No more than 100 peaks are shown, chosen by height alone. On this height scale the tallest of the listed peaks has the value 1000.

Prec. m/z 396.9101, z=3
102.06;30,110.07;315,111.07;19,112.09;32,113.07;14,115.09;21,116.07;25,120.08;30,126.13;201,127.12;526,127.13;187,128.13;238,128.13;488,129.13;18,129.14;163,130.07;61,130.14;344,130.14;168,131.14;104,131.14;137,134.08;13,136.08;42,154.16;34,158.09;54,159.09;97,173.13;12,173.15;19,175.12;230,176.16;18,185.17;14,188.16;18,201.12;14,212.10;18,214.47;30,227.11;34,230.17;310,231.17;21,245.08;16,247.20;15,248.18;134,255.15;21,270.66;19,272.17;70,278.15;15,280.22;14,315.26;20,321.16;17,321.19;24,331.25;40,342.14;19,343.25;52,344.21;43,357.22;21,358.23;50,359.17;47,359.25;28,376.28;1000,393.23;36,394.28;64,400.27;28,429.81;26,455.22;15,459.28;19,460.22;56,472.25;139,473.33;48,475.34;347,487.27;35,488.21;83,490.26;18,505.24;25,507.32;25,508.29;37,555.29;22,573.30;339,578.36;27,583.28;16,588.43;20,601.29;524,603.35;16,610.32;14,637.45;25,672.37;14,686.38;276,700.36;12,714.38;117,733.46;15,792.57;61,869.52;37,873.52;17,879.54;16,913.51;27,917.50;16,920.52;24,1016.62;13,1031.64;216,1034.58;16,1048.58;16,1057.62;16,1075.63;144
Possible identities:
* LSRDELVK(+229.16): high
PTMs: a TMT 6/10/11-plex tag on K8 | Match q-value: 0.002 | Neutral mass: 1187.708 Da | Order not fixed by the main ion series: none
Peak assignments:
  376.28 y1
  475.34 y2
  588.43 y3
  1075.63 y7
  201.12 b2
  357.22 b3
  472.25 b4
  601.29 b5
  714.38 b6
  359.25 y1-17
  1057.62 y7-18
  455.22 b4-17
  583.28 b5-18
  173.13 a2
  573.30 a5
  686.38 a6
  359.17 internal SRD
  488.21 internal SRDE
  102.06 imm. E
  112.09 imm. R-17
  230.17 cleaved tag
  126.13 reporter ion
  127.12 reporter ion
  127.13 reporter ion
  128.13 reporter ion
  128.13 reporter ion
  129.13 reporter ion
  129.14 reporter ion
  130.14 reporter ion
  130.14 reporter ion
  131.14 reporter ion
  131.14 reporter ion
  231.17 cleaved tag M+1

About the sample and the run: Material from Homo sapiens was analysed. Recorded for this sample: material: esophageal biopsy; multiplexed: Barrett's esophagus, paired adjacent normal and non-Barrett's control biopsies. Digestion enzyme: trypsin. Acquisition instrument: Q Exactive HF-X. Multiply charged fragments may be listed at their singly charged m/z, since the data were charge-deconvoluted.